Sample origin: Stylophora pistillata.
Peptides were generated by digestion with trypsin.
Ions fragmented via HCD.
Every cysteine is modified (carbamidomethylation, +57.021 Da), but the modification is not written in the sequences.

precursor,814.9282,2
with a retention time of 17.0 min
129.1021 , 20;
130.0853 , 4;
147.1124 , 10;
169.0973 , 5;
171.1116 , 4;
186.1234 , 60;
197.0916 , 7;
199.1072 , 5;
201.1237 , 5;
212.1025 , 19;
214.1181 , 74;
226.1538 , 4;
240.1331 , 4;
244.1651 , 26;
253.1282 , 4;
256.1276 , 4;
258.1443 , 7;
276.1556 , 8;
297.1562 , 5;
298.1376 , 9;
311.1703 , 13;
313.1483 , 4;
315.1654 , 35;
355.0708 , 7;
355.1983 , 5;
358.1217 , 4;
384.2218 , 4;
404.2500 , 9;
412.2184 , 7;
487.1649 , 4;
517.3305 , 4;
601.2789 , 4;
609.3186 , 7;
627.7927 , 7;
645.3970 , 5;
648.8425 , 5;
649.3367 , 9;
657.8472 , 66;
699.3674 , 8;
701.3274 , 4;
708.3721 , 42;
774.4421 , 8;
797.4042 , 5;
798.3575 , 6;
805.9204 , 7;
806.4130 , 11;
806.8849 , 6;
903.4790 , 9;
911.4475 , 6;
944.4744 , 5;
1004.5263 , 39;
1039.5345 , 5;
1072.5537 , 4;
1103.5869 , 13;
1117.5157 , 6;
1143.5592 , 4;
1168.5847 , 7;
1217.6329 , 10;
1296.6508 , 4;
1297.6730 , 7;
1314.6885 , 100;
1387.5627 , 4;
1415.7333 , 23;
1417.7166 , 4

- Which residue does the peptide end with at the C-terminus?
  Residue: lysine (K).

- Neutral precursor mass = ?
  With 1.00728 as the proton mass, (m/z − 1.00728) × 2 = 1627.842 Da.

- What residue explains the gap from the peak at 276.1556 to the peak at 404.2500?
  The match is lysine (K): gap 128.0944, residue mass 128.0950.

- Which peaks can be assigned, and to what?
  1314.6885 [y11], 214.1181 [b2], 657.8472 [y11²⁺], 186.1234 [a2], 708.3721 [y12²⁺], 1004.5263 [y8], 315.1654 [b3], 1415.7333 [y12], 129.1021 [y1-H2O], 212.1025 [int(PN)], 1103.5869 [y9], 311.1703 [int(PNV)], 806.4130 [precursor-NH3²⁺], 1217.6329 [y10], 147.1124 [y1], 649.3367 [y11-NH3²⁺], 298.1376 [b3-NH3], 404.2500 [y3], 903.4790 [y7], 276.1556 [y2], 699.3674 [y12-H2O²⁺], 774.4421 [y6], 412.2184 [b4], 609.3186 [y10²⁺], 258.1443 [y2-H2O], 1297.6730 [y11-NH3], 805.9204 [precursor-H2O²⁺], 197.0916 [b2-NH3], 201.1237 [int(VT)], 199.1072 [int(TP)], 648.8425 [y11-H2O²⁺], 645.3970 [y5], 297.1562 [b3-H2O], 130.0853 [y1-NH3], 517.3305 [y4], 313.1483 [int(TPN)], 384.2218 [a4], 171.1116 [int(TP-CO)]

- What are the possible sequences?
  NVTPNVTEEQLKEK, probability 99%

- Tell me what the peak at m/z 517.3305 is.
  m/z 517.3305 is identified as y4, representing the last 4 residues (LKEK), charge 1+.